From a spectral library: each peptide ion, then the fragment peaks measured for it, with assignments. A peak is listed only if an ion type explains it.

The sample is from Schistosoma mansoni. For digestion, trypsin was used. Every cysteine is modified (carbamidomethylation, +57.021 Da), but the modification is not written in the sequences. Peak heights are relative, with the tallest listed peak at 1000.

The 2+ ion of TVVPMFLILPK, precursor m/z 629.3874
120.08 <989> = imm F
129.10 <309> = y1-H2O
130.09 <136> = y1-NH3
147.11 <214> = y1
173.13 <1000> = a2
199.18 <84> = int. LI-CO
201.12 <883> = b2
227.18 <82> = int. LI
229.10 <181> = int. PM
244.17 <278> = y2
261.16 <100> = int. FL
357.25 <91> = y3
374.24 <82> = int. FLI
376.17 <283> = int. PMF
489.25 <391> = int. PMFL
602.34 <246> = int. PMFLI
730.49 <82> = y6
958.58 <137> = y8
Probability: 99%

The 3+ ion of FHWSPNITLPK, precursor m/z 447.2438
101.11 <32> = imm K
110.07 <76> = imm H
120.08 <170> = imm F
129.10 <165> = y1-H2O
130.09 <81> = y1-NH3
147.11 <159> = y1
187.14 <75> = int. IT-CO
212.10 <120> = int. PN
215.14 <35> = int. IT
226.15 <136> = y2-H2O
244.17 <1000> = y2
257.14 <59> = a2
285.13 <507> = b2
324.15 <34> = int. HW
357.25 <154> = y3
411.18 <53> = int. HWS
458.30 <245> = y4
471.21 <325> = b3
540.24 <97> = b4-H2O
558.25 <474> = b4
571.38 <74> = y5
769.34 <153> = b6
Probability: 99%